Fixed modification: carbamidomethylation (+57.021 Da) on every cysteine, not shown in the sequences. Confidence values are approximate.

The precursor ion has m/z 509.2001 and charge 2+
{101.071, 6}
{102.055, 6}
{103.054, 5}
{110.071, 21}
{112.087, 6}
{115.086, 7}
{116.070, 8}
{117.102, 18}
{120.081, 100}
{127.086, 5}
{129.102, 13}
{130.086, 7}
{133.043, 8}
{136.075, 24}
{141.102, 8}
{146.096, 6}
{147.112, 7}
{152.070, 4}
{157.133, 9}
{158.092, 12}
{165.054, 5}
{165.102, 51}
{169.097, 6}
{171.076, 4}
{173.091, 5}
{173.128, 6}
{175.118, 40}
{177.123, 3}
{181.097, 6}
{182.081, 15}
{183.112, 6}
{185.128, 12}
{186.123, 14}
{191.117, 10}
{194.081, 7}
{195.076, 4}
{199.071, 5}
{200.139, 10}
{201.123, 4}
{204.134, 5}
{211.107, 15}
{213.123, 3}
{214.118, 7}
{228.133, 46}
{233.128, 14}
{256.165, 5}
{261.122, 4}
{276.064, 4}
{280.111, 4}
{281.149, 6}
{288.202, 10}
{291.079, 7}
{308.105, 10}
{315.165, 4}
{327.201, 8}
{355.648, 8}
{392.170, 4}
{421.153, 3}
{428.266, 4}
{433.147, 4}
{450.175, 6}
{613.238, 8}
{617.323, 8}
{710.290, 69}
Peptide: FCPYCDR (0.90)
Species: Brugia malayi | Observed mass: 1016.386 Da
Ion assignments: y1 (175.12), y3 (450.18), y4 (613.24), y5 (710.29), y5^2 (355.65), b2 (308.11), y1-NH3 (158.09), y3-NH3 (433.15), a2 (280.11), int. CPY (421.15), Imm-R-NH3 (112.09), Imm-F (120.08), Imm-C(cam) (133.04), Imm-Y (136.08)

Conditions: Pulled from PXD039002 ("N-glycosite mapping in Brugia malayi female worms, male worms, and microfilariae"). Species sampled: Brugia malayi. Recorded for this sample: material: microfilariae; time: microfilariae; treatment: PNGase F deglycosylation in 18O water; extract: total tryptic peptides (no enrichment). Proteolytic enzyme: trypsin. Instrument used: Q Exactive. Fragmentation used: HCD.